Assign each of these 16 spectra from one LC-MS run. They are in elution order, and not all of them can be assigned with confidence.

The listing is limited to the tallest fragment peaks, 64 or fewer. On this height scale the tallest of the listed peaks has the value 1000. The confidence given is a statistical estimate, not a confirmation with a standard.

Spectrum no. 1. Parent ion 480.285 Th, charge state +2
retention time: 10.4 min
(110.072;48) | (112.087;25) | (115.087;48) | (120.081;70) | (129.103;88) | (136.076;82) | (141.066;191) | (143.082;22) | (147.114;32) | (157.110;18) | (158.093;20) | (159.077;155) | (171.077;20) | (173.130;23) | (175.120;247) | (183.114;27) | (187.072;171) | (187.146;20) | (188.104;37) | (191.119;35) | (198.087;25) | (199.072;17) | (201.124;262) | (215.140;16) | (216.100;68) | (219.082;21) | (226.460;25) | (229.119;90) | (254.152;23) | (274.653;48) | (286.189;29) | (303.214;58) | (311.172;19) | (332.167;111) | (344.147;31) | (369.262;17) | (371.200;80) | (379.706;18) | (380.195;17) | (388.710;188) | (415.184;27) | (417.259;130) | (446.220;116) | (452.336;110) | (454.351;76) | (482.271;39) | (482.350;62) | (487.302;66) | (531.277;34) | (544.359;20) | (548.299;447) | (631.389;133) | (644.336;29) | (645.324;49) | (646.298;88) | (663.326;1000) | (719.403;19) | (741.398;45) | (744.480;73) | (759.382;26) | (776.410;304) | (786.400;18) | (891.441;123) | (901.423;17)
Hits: {"NTISQIKR": 0.90}
Elemental formula: C40H74N14O13
Intensity explained: 14%
Order not shown by the fragments: N1-T2, Q5-I6
Annotation: [(112.087, "immonium R-NH3"), (157.110, "y1-H2O"), (158.093, "y1-NH3"), (175.120, "y1"), (188.104, "a2"), (198.087, "b2-H2O"), (199.072, "b2-NH3"), (216.100, "b2"), (286.189, "y2-NH3"), (303.214, "y2"), (311.172, "b3-H2O"), (544.359, "y4"), (631.389, "y5"), (744.480, "y6")]

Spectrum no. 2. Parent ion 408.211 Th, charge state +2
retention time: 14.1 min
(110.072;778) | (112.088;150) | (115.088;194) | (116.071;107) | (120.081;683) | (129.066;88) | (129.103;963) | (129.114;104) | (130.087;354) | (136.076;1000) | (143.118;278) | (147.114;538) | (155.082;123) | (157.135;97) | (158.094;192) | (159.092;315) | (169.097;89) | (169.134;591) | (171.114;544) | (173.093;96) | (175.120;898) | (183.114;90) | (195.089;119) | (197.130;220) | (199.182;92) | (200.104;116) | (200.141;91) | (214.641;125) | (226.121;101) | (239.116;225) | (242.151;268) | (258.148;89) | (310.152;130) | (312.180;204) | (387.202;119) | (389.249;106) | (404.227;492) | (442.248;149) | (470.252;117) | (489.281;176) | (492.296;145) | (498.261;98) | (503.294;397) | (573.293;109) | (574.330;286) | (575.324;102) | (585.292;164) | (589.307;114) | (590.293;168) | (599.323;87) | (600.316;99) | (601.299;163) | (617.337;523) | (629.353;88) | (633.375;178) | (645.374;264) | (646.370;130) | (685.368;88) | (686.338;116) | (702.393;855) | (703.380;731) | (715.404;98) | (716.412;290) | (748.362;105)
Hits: {"QPFNGPR": 0.60}
Annotation: [(112.088, "immonium R-NH3"), (120.081, "immonium F"), (129.114, "immonium R"), (158.094, "y1-NH3"), (175.120, "y1"), (226.121, "b2"), (590.293, "y5")]

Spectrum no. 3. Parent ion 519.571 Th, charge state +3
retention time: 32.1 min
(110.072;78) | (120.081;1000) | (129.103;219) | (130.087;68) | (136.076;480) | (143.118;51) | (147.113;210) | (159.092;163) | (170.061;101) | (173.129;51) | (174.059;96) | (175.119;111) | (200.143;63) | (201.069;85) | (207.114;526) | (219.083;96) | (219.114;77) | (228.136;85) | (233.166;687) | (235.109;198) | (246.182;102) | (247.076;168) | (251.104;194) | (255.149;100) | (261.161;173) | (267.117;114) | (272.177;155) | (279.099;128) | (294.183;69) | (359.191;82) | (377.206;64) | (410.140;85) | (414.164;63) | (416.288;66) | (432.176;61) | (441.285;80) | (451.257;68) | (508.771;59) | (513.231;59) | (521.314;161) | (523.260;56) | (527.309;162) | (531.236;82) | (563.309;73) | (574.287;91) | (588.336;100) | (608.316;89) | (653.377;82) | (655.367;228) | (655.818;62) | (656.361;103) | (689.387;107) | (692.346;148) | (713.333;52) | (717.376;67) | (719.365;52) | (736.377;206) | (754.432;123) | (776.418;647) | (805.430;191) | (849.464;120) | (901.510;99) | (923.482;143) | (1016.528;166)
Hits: {"MDYMDFVQSHRK": 0.99}
Elemental formula: C67H101N19O20S2
Intensity explained: 37%
Order not shown by the fragments: S9-R11
Annotation: [(110.072, "immonium H"), (120.081, "immonium F"), (129.103, "y1-H2O"), (130.087, "y1-NH3"), (136.076, "immonium Y"), (147.113, "y1"), (219.083, "a2"), (247.076, "b2"), (255.149, "y4-H2O(2+)"), (410.140, "b3"), (451.257, "y7(2+)"), (508.771, "y8(2+)"), (527.309, "y4"), (574.287, "y9(2+)"), (655.367, "y5"), (655.818, "y10(2+)"), (713.333, "y11(2+)"), (754.432, "y6"), (901.510, "y7"), (1016.528, "y8")]

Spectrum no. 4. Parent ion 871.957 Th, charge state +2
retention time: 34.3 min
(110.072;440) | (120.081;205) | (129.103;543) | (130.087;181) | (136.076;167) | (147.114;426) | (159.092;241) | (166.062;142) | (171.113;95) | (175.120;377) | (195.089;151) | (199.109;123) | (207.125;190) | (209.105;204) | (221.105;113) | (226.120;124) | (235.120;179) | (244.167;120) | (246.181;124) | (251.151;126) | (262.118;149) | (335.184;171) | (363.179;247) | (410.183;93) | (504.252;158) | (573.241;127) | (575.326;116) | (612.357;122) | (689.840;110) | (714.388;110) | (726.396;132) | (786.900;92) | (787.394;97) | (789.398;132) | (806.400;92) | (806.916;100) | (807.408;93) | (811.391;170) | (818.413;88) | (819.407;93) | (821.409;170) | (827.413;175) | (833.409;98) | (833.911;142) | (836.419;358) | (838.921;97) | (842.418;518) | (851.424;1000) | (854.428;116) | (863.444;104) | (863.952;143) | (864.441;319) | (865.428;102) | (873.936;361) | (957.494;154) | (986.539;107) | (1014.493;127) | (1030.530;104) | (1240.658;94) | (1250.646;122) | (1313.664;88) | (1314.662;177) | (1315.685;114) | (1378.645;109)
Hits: {"SGQHYIASGLPTEAALK": 0.90}
Elemental formula: C77H123N21O25
Intensity explained: 21%
Order not shown by the fragments: S1-H4, I6-A7, S8-L10, P11-L16
Annotation: [(110.072, "immonium H"), (129.103, "y1-H2O"), (130.087, "y1-NH3"), (136.076, "immonium Y"), (147.114, "y1"), (410.183, "b4"), (573.241, "b5"), (863.444, "prec-NH3(2+)"), (863.952, "prec-NH3(2+) M+1"), (986.539, "y10"), (1014.493, "b10")]

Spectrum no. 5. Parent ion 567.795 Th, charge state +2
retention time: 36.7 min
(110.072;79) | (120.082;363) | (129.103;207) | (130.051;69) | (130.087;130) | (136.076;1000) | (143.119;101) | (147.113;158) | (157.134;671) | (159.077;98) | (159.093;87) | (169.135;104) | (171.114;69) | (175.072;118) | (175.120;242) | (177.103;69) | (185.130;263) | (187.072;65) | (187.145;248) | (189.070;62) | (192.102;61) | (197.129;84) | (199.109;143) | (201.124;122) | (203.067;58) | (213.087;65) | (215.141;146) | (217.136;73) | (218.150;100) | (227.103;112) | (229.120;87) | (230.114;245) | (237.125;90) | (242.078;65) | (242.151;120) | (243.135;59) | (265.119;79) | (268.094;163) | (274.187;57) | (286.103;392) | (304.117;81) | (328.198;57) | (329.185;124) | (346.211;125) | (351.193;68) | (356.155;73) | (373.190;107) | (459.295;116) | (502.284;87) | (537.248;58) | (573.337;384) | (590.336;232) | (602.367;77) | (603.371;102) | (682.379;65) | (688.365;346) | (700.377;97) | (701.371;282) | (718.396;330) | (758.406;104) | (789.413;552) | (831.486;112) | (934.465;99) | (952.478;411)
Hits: {"DSTIQMLQAK": 0.99}
Elemental formula: C47H83N13O17S
Intensity explained: 27%
Order not shown by the fragments: D1-S2
Annotation: [(129.103, "y1-H2O"), (130.087, "y1-NH3"), (147.113, "y1"), (175.072, "a2"), (201.124, "y2-NH3"), (203.067, "b2"), (218.150, "y2"), (286.103, "b3-H2O"), (304.117, "b3"), (328.198, "y3-H2O"), (329.185, "y3-NH3"), (346.211, "y3"), (351.193, "y6-NH3(2+)"), (373.190, "internal IQM"), (459.295, "y4"), (590.336, "y5"), (701.371, "y6-NH3"), (718.396, "y6"), (831.486, "y7")]

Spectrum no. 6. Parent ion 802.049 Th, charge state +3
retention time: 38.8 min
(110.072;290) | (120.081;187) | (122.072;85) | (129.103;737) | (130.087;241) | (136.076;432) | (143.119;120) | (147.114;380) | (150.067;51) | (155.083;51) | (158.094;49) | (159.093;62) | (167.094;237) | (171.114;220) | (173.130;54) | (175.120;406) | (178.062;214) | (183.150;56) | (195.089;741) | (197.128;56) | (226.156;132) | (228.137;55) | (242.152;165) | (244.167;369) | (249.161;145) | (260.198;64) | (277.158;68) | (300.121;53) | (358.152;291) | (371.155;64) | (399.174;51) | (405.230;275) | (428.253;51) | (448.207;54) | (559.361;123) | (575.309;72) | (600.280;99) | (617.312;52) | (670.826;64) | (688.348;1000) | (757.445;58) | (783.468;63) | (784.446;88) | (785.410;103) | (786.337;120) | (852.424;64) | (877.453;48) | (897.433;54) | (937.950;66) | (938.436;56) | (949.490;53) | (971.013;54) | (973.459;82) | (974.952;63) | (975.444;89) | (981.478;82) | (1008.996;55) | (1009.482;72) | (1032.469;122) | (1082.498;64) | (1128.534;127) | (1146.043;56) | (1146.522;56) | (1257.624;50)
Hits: {"LGAVDEQNRPQLLYEDDEGDK": 0.90}
Elemental formula: C101H158N28O40
Intensity explained: 26%
Order not shown by the fragments: L1-G2, E6-D17, E18-D20
Annotation: [(129.103, "y1-H2O"), (130.087, "y1-NH3"), (136.076, "immonium Y"), (143.119, "a2"), (147.114, "y1"), (171.114, "b2"), (242.152, "b3"), (448.207, "y4"), (974.952, "y16(2+)"), (1032.469, "y17(2+)")]

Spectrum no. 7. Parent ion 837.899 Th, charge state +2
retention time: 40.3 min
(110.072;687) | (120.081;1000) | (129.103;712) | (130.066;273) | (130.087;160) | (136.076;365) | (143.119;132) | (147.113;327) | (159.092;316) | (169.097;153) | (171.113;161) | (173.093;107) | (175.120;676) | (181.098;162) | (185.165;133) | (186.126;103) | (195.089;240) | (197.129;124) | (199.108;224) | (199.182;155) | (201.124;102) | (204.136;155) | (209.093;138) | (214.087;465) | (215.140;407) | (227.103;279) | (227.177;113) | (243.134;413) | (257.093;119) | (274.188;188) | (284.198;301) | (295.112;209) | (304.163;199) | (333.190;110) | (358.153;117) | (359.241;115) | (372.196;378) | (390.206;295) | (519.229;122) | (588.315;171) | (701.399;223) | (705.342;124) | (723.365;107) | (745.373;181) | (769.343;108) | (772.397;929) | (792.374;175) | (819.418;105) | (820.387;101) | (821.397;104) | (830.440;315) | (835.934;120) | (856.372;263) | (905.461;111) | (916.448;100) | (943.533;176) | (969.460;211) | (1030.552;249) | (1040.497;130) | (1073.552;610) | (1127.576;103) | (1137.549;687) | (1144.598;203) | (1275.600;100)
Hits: {"EAGGSENSLEINDLAR": 0.90}
Elemental formula: C67H111N21O29
Intensity explained: 14%
Order not shown by the fragments: E1-E6, N12-D13, L14-A15
Annotation: [(173.093, "a2"), (175.120, "y1"), (359.241, "y3"), (588.315, "y5"), (701.399, "y6"), (830.440, "y7"), (943.533, "y8"), (1030.552, "y9"), (1127.576, "y10-NH3"), (1144.598, "y10")]
Probably mixed in: EIFM[Oxidation]PALSSTM[Oxidation]TEGK, 2+, precursor 837.39. Ions: y1 147.113, y2 204.136, b2 243.134, b3 390.206, y7 769.343, y8 856.372, y9 969.460, y10 1040.497, y11 1137.549

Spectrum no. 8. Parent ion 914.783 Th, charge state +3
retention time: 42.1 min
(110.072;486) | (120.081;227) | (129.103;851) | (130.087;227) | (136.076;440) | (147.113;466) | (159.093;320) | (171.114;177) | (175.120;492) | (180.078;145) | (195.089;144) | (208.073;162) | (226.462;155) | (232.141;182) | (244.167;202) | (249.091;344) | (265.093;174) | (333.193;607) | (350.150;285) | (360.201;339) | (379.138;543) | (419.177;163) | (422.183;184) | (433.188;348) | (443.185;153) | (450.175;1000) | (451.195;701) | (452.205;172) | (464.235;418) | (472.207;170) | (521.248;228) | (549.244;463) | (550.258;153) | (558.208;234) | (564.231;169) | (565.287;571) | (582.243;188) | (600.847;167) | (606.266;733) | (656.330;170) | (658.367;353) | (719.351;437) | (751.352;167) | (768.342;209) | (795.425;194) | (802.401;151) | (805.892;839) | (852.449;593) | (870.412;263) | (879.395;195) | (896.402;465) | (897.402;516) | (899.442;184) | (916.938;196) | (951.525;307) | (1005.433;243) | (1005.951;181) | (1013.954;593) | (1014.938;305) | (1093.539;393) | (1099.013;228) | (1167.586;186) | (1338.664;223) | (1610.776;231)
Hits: {"M[Oxidation]TSLVTGLQGQPPEGHPNGYPYVAGR": 0.60}
Annotation: [(110.072, "immonium H"), (136.076, "immonium Y"), (175.120, "y1"), (232.141, "y2"), (249.091, "b2"), (805.892, "y15(2+)"), (1093.539, "y10"), (1610.776, "y15")]

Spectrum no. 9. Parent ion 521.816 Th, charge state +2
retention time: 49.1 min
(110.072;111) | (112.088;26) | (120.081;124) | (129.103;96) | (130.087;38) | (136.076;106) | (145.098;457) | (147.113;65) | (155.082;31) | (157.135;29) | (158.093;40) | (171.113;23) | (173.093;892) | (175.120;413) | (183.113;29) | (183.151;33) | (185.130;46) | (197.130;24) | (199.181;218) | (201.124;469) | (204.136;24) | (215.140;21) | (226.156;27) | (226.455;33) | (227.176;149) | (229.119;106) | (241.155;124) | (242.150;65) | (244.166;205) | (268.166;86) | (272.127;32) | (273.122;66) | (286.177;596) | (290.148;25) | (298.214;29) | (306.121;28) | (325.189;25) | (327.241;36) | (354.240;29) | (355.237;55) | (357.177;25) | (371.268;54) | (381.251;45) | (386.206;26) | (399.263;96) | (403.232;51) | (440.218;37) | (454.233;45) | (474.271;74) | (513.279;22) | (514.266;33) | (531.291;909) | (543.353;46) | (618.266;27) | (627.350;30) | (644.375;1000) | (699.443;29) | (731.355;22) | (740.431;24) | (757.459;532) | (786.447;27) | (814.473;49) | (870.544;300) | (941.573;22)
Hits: {"TALLLGAIDR": 0.99}
Elemental formula: C46H83N13O14
Intensity explained: 83%
Order not shown by the fragments: none
Annotation: [(112.088, "immonium R-NH3"), (145.098, "a2"), (155.082, "b2-H2O"), (157.135, "internal AL-CO"), (158.093, "y1-NH3"), (171.113, "internal LG"), (173.093, "b2"), (175.120, "y1"), (185.130, "internal AL"), (199.181, "internal LL-CO"), (201.124, "internal ID-CO"), (227.176, "internal LL"), (229.119, "internal ID"), (242.150, "internal LGA"), (268.166, "b3-H2O"), (273.122, "y2-NH3"), (286.177, "b3"), (290.148, "y2"), (298.214, "internal ALL"), (355.237, "internal LLGA"), (357.177, "internal GAID"), (371.268, "a4"), (381.251, "b4-H2O"), (386.206, "y3-NH3"), (399.263, "b4"), (403.232, "y3"), (474.271, "y4"), (513.279, "y5-H2O"), (514.266, "y5-NH3"), (531.291, "y5"), (627.350, "y6-NH3"), (644.375, "y6"), (740.431, "y7-NH3"), (757.459, "y7"), (870.544, "y8"), (941.573, "y9")]

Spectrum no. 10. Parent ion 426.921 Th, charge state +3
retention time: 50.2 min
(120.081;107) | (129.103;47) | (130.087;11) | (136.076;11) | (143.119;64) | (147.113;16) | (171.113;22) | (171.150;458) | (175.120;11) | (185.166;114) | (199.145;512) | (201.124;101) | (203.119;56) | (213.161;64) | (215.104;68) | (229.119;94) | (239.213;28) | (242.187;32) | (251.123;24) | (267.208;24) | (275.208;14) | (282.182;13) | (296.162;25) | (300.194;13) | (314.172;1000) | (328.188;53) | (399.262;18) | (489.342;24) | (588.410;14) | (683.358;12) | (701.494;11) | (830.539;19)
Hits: {"FMGIELVTLKK": 0.90}
Elemental formula: C60H103N13O15S
Intensity explained: 9%
Order not shown by the fragments: F1-I4, T8-L9
Annotation: [(120.081, "immonium F"), (129.103, "y1-H2O"), (130.087, "y1-NH3"), (147.113, "y1"), (251.123, "a2"), (275.208, "y2"), (489.342, "y4"), (588.410, "y5"), (701.494, "y6"), (830.539, "y7")]

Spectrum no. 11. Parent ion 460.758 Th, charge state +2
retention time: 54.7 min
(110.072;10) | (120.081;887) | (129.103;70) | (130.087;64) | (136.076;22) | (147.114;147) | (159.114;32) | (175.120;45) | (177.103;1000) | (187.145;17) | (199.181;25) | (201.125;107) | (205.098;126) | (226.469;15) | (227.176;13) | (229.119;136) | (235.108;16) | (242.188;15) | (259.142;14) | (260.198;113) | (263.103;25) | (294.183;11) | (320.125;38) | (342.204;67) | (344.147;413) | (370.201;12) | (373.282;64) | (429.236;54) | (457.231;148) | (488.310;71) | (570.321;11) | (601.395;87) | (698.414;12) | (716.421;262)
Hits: {"GFDIDLIK": 0.99}
Elemental formula: C43H69N9O13
Intensity explained: 94%
Order not shown by the fragments: G1-F2
Annotation: [(120.081, "immonium F"), (129.103, "y1-H2O"), (130.087, "y1-NH3"), (147.114, "y1"), (177.103, "a2"), (199.181, "internal LI-CO"), (201.125, "internal DI-CO"), (205.098, "b2"), (227.176, "internal LI"), (229.119, "internal DI"), (235.108, "internal FD-CO"), (242.188, "y2-H2O"), (260.198, "y2"), (263.103, "internal FD"), (320.125, "b3"), (342.204, "internal IDL"), (344.147, "internal DID"), (373.282, "y3"), (457.231, "internal DIDL"), (488.310, "y4"), (601.395, "y5"), (698.414, "y6-H2O"), (716.421, "y6")]

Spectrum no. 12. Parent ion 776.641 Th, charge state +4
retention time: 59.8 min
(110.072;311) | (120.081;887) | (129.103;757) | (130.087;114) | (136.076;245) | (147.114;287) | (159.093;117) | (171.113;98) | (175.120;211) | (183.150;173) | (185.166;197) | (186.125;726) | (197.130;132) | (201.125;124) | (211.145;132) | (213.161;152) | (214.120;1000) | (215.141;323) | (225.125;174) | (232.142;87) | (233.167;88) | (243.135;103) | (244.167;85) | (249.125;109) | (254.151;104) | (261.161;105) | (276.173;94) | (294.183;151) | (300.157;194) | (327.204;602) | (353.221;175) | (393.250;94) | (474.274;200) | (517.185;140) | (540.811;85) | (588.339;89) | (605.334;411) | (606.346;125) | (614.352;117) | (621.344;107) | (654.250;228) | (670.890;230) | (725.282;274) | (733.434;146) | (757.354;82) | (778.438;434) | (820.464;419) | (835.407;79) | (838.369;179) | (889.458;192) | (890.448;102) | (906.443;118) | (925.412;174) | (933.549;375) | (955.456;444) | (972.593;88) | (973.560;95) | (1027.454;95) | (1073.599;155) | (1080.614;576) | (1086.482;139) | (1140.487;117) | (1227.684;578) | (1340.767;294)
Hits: {"QQHEVNVAISNSFGFGGHNSVVVFSAFKP": 0.60}
Annotation: [(110.072, "immonium H"), (120.081, "immonium F"), (244.167, "y2"), (540.811, "y10(2+)"), (835.407, "b7"), (890.448, "y17-NH3(2+)"), (906.443, "b8"), (955.456, "b18(2+)"), (1080.614, "y10")]

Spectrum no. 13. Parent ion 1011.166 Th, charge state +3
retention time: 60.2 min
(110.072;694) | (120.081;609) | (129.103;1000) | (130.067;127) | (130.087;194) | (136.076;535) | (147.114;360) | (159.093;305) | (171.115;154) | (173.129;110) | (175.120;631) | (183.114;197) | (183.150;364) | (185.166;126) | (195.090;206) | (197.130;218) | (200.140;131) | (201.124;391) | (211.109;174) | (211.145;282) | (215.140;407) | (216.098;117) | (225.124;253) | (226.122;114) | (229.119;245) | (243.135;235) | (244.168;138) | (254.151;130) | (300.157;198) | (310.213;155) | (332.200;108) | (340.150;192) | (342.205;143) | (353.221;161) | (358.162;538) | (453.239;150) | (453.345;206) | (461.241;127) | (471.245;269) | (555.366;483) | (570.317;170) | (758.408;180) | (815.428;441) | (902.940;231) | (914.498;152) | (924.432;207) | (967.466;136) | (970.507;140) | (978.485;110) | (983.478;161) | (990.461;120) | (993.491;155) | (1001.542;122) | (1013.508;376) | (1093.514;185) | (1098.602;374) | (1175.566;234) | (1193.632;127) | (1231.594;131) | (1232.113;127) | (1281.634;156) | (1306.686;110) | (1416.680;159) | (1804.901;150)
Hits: {"EVEIVIAETGWPYKGDSNEVGPSIENAK": 0.90}
Elemental formula: C134H207N33O47
Intensity explained: 42%
Order not shown by the fragments: E1-V2, I6-W11, P12-K14, G15-E19, P22-I24, E25-A27
Annotation: [(129.103, "y1-H2O"), (130.087, "y1-NH3"), (136.076, "immonium Y"), (147.114, "y1"), (159.093, "immonium W"), (200.140, "y2-H2O"), (201.124, "a2"), (211.109, "b2-H2O"), (229.119, "b2"), (254.151, "internal VGP"), (340.150, "b3-H2O"), (342.205, "internal VEI"), (358.162, "b3"), (453.239, "b4-H2O"), (461.241, "y4"), (471.245, "b4"), (570.317, "b5"), (758.408, "y7"), (815.428, "y8"), (902.940, "y17(2+)"), (914.498, "y9"), (1231.594, "y23(2+)"), (1306.686, "b12-H2O"), (1416.680, "y14"), (1804.901, "y17")]

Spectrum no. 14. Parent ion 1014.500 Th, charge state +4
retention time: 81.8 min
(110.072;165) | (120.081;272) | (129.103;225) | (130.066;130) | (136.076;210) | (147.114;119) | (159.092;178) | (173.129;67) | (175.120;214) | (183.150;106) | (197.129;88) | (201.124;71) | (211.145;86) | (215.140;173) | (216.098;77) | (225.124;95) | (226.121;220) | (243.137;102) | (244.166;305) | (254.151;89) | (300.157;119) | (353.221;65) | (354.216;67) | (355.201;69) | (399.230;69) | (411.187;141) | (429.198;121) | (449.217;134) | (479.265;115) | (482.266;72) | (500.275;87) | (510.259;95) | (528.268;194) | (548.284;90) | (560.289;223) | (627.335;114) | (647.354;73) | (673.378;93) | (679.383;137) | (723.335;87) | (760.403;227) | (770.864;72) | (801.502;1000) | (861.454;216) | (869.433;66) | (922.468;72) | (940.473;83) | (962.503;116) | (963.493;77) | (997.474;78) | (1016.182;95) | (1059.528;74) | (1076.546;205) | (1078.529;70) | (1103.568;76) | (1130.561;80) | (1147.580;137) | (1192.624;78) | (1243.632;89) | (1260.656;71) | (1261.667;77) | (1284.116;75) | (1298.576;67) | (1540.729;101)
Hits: {"ELADVVGGQALSLDELSNFHPENDMILANTTSIGMQPK": 0.90}
Elemental formula: C174H280N46O61S2
Intensity explained: 56%
Order not shown by the fragments: E1-L2, A3-D4, G7-Q9, L11-I26, G34-Q36
Annotation: [(110.072, "immonium H"), (120.081, "immonium F"), (129.103, "y1-H2O"), (147.114, "y1"), (173.129, "internal LS-CO"), (201.124, "internal LS"), (215.140, "a2"), (216.098, "internal NT"), (225.124, "b2-H2O"), (226.121, "internal QP"), (243.137, "b2"), (244.166, "y2"), (300.157, "internal LAD"), (354.216, "y3-H2O"), (355.201, "y3-NH3"), (411.187, "b4-H2O"), (429.198, "b4"), (500.275, "a5"), (510.259, "b5-H2O"), (528.268, "b5"), (560.289, "y5"), (627.335, "b6"), (673.378, "y6"), (760.403, "y7"), (861.454, "y8"), (869.433, "b9"), (922.468, "b10-H2O"), (940.473, "b10"), (962.503, "y9"), (1059.528, "y10-NH3"), (1076.546, "y10"), (1130.561, "y11-NH3"), (1147.580, "y11"), (1243.632, "y12-NH3"), (1260.656, "y12"), (1261.667, "y12 M+1")]

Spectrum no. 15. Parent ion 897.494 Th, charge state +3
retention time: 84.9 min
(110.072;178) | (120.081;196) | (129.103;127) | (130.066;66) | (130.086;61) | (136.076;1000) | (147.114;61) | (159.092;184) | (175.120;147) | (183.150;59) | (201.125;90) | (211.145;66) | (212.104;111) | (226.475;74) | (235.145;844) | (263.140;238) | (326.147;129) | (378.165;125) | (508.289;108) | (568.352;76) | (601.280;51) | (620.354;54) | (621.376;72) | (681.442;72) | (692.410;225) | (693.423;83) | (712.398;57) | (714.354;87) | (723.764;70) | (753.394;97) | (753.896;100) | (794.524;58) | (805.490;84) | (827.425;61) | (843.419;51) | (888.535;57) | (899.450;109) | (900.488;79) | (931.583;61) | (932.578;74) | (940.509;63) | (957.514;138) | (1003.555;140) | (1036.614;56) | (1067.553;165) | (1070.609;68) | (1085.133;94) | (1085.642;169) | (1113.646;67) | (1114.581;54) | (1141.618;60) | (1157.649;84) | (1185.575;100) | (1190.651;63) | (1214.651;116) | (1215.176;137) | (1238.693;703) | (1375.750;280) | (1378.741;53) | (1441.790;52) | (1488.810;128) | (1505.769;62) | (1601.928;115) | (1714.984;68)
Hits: {"YVDSGPPFLILLHPALGPLWEVTR": 0.99}
Elemental formula: C130H196N30O32
Intensity explained: 62%
Order not shown by the fragments: Y1-V2, P7-L9, P18-T23
Annotation: [(110.072, "immonium H"), (120.081, "immonium F"), (136.076, "immonium Y"), (159.092, "immonium W"), (175.120, "y1"), (183.150, "internal PL-CO"), (201.125, "internal VT"), (211.145, "internal PL"), (235.145, "a2"), (263.140, "b2"), (378.165, "b3"), (568.352, "internal PPFLI"), (900.488, "y7"), (957.514, "y8"), (1036.614, "y18(2+)"), (1070.609, "y9"), (1085.133, "y19(2+)"), (1085.642, "y19(2+) M+1"), (1113.646, "y20(2+)"), (1141.618, "y10"), (1214.651, "y22(2+)"), (1238.693, "y11"), (1375.750, "y12"), (1488.810, "y13"), (1601.928, "y14"), (1714.984, "y15")]
Probably mixed in: DKEDILEWGVPNNIDM[Oxidation]IALSFVR, 3+, precursor 897.45. Ions: y4 508.289, b5 601.280, y5 621.376, y6 692.410, y7 805.490, y9 1067.553, b10 1185.575

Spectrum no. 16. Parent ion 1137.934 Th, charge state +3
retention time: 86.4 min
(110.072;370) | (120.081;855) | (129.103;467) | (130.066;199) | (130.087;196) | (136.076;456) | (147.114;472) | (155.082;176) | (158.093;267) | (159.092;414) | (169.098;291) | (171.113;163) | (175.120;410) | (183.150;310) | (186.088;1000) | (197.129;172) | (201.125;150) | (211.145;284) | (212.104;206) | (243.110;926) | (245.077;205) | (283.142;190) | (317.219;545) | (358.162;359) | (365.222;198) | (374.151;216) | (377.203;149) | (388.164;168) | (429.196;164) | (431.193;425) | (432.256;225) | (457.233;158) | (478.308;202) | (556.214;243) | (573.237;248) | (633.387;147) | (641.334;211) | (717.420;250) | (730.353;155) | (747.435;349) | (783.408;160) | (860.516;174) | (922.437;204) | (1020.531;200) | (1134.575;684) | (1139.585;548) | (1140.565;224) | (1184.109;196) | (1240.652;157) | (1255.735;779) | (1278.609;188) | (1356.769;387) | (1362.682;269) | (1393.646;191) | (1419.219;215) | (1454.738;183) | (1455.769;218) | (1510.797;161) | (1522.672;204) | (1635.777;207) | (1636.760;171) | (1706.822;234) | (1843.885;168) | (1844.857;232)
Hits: {"GGLGEQVAASGISVWNPAFDVTPANLISGIITEK": 0.60}
Annotation: [(120.081, "immonium F"), (129.103, "y1-H2O"), (130.066, "y2-NH3(2+)"), (130.087, "y1-NH3"), (147.114, "y1"), (159.092, "immonium W"), (283.142, "internal NPA"), (377.203, "y3"), (431.193, "internal PAFD"), (641.334, "b7"), (747.435, "y7"), (783.408, "b9"), (860.516, "y8"), (1255.735, "y12"), (1356.769, "y13")]

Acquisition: Proteins were digested with trypsin. The experiment used HCD for fragmentation.